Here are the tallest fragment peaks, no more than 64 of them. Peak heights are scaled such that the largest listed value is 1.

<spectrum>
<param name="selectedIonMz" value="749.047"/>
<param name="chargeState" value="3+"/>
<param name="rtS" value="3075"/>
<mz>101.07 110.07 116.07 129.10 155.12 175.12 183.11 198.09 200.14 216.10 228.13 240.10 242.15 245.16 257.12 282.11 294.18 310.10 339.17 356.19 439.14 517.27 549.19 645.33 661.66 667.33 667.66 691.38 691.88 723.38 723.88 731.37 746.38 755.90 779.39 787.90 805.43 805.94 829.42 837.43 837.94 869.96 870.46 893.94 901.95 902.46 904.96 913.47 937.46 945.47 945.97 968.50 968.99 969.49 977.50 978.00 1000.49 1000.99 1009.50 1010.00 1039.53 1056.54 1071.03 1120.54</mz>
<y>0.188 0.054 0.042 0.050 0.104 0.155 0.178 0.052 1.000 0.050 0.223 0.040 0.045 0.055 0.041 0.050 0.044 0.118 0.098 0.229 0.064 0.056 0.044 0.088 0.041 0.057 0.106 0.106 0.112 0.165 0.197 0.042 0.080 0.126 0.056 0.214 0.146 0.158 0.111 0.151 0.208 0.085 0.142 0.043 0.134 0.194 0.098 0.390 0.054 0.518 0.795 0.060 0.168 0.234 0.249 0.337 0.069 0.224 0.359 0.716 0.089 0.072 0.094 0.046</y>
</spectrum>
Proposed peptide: NLQSEVEGVKNIM(cam)TQNVER
Assignment confidence: 0.65
Next best: NLQSEVEGVK(cam)NIMTQNVER 0.05; anything else 0.30
Peak identities, assuming the first:
imm(Q)	101.07
y1	175.12
a2	200.14
b2	228.13
b3-NH3	339.17
b3	356.19
y4	517.27
y5	645.33
y12 2+	723.38
y12 2+ 13C	723.88
y6	746.38
y13-NH3 2+	779.39
y13 2+	787.90
y14 2+	837.43
y14 2+ 13C	837.94
y15 2+	901.95
y15 2+ 13C	902.46
y16 2+	945.47
y16 2+ 13C	945.97
y17-H2O 2+	1000.49
y17-NH3 2+	1000.99
y17 2+	1009.50
y17 2+ 13C	1010.00

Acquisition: Species: Homo sapiens. ZZ-VAMP8-Flag tandem affinity purification (IgG beads, TEV cleavage, Flag beads) from HEK293T; in-gel or filter-aided trypsin digestion, C18 desalting; Easy-nLC 1000 C18 nanoLC, LTQ Orbitrap ETD, HCD MS/MS. Cleavage enzyme: trypsin. The instrument in this experiment was LTQ Orbitrap; ions were fragmented by HCD.